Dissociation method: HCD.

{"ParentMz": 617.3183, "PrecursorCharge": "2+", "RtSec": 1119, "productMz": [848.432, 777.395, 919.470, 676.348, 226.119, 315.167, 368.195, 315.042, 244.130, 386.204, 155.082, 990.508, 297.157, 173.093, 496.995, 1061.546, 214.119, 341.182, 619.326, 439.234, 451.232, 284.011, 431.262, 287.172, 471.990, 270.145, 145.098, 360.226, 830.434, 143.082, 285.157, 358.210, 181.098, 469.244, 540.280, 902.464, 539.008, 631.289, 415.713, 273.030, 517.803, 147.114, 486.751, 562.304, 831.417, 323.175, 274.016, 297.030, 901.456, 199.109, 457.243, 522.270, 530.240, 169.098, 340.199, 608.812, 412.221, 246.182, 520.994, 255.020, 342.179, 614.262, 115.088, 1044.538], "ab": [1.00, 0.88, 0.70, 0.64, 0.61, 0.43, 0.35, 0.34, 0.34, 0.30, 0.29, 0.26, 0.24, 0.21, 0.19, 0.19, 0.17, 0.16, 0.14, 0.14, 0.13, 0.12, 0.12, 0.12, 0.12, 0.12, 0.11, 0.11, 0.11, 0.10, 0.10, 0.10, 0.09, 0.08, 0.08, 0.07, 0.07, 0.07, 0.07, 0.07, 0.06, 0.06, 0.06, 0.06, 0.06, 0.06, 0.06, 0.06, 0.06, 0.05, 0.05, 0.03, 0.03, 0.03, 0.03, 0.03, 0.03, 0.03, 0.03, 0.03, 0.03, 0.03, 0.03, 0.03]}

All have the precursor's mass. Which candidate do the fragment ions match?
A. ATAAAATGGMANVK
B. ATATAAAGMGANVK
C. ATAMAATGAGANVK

A = ATAAAATGGMANVK. b and y ions matched: 17 for A, 10 for B and 8 for C.

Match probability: 99%
Labelled peaks:
| m/z | ion |
|---|---|
| 115.09 | int. AA-CO |
| 143.08 | int. AA |
| 145.10 | a2 |
| 147.11 | y1 |
| 155.08 | b2-H2O |
| 173.09 | b2 |
| 214.12 | int. NV |
| 226.12 | b3-H2O |
| 244.13 | b3 |
| 246.18 | y2 |
| 285.16 | int. ANV |
| 287.17 | a4 |
| 297.16 | b4-H2O |
| 315.17 | b4 |
| 358.21 | a5 |
| 360.23 | y3 |
| 368.20 | b5-H2O |
| 386.20 | b5 |
| 415.71 | y9-H2O 2+ |
| 431.26 | y4 |
| 439.23 | b6-H2O |
| 451.23 | y10-H2O 2+ |
| 457.24 | b6 |
| 486.75 | y11-H2O 2+ |
| 522.27 | y12-H2O 2+ |
| 540.28 | b7-H2O |
| 562.30 | y5 |
| 619.33 | y6 |
| 676.35 | y7 |
| 777.40 | y8 |
| 848.43 | y9 |
| 901.46 | y10-H2O |
| 919.47 | y10 |
| 990.51 | y11 |
| 1061.55 | y12 |